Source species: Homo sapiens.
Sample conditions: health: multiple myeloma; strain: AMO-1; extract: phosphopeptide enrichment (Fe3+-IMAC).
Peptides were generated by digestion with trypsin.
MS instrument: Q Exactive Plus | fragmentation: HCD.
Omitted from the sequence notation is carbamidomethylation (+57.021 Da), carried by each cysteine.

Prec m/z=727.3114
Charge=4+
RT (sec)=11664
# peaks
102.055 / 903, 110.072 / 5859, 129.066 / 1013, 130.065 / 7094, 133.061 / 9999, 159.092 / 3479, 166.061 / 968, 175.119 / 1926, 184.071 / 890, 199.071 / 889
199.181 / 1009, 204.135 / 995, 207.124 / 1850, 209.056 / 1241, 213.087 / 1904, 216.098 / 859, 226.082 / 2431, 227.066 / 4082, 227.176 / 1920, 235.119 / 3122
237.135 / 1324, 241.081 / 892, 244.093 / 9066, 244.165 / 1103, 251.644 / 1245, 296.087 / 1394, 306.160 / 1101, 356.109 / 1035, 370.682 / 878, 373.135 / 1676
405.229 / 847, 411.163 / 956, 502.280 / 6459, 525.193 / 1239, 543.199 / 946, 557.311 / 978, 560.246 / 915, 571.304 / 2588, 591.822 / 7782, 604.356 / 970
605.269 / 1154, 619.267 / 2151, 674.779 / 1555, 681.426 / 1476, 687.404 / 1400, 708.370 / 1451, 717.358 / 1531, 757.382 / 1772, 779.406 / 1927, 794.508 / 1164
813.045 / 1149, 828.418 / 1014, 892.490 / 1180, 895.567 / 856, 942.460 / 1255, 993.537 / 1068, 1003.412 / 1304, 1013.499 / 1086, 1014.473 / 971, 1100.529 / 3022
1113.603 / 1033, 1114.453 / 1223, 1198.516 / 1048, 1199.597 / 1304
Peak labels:
y1	175.119
y2	306.160
y3	405.229
y4	502.280
y4++	251.644
y10	1198.516
b2	244.093
b3	373.135
y5-H3PO4	571.304
y6-H3PO4	757.382
y7-H3PO4	828.418
y8-H3PO4	942.460
y9-H3PO4	1013.499
y10-H3PO4	1100.529
y11-H3PO4	1199.597
y13-H3PO4++	717.358
b2-H2O	226.082
b2-NH3	227.066
b3-NH3	356.109
a2	216.098
PH-CO internal	207.124
PD internal	213.087
PH internal	235.119
VH internal	237.135
imm E	102.055
imm H	110.072
imm W	159.092
Hits: {"DQEPDVHYDFEPHVSANAWS[Phospho]PVMR": 0.99}
Modifications: phosphorylation on S20
Chemical formula: C125H177N34O43PS
Explained intensity: 49%
Bonds covered: 7 of 23
Source protein: Rho GTPase-activating protein 45 (ARHGAP45, Q92619)
Protein positions: 550-573
Observed mass: 2905.216 Da